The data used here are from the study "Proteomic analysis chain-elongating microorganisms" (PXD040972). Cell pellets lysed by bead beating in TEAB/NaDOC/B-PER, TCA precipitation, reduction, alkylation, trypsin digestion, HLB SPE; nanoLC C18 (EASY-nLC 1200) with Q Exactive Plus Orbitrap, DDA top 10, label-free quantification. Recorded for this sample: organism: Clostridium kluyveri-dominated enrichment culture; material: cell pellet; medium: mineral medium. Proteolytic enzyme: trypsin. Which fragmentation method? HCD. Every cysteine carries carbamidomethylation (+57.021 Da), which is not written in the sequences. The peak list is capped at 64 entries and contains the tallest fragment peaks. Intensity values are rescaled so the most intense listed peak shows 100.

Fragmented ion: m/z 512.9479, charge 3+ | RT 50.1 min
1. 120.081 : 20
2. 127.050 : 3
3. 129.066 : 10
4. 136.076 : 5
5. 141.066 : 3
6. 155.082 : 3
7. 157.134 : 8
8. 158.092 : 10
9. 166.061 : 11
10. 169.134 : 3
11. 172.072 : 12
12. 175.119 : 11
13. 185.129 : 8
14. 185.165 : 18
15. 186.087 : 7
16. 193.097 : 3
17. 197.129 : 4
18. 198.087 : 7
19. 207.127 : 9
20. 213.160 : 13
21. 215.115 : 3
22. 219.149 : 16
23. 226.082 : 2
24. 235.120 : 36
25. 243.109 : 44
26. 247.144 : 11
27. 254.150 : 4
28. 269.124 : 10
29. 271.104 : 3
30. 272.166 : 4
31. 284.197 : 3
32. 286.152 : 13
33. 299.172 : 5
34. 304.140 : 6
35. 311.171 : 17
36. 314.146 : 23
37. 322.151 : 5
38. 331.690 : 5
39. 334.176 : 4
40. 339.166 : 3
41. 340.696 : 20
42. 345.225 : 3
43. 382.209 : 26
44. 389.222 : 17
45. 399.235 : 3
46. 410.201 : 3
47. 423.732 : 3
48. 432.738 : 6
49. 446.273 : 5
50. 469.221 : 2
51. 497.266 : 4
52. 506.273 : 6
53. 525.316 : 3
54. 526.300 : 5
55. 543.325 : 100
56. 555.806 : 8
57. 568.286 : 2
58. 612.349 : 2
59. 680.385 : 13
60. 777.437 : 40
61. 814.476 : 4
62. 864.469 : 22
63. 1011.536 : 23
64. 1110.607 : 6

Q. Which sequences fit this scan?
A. AGNAIVFSPHPTAVR, probability 99%

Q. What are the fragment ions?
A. 175.12: y1 +R, 345.23: y3 +AV, 446.27: y4 +T, 543.33: y5 +P, 272.17: y5++, 680.39: y6 +H, 340.70: y6++, 777.44: y7 +P, 389.22: y7++, 864.47: y8 +S, 432.74: y8++, 1011.54: y9 +F, 506.27: y9++, 1110.61: y10 +V, 555.81: y10++, 612.35: y11++ +I, 129.07: b2 +AG, 243.11: b3 +N, 314.15: b4 +A, 526.30: b6 +IV, 158.09: y1-NH3, 525.32: y5-H2O, 331.69: y6-H2O++, 423.73: y8-H2O++, 497.27: y9-H2O++, 226.08: b3-NH3, 410.20: b5-NH3, 215.12: a3, 286.15: a4, 157.13: internal AI-CO, 172.07: internal GN, 185.13: internal AI, 185.17: internal IV-CO, 186.09: internal NA, 213.16: internal IV, 219.15: internal VF-CO, 235.12: internal PH, 247.14: internal VF, 284.20: internal AIV, 299.17: internal NAI, 304.14: internal SPH-H2O, 322.15: internal SPH, 334.18: internal VFS, 469.22: internal FSPH, 120.08: Imm-F

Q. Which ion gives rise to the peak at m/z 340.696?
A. The ion at m/z 340.696 is y6++, corresponding to the last 6 residues (HPTAVR), charge 2+.

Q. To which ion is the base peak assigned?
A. The identity of the m/z 543.325 peak is y5: the last 5 residues (PTAVR), charge 1+.

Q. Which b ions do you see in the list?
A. b2, b3, b4 and b6.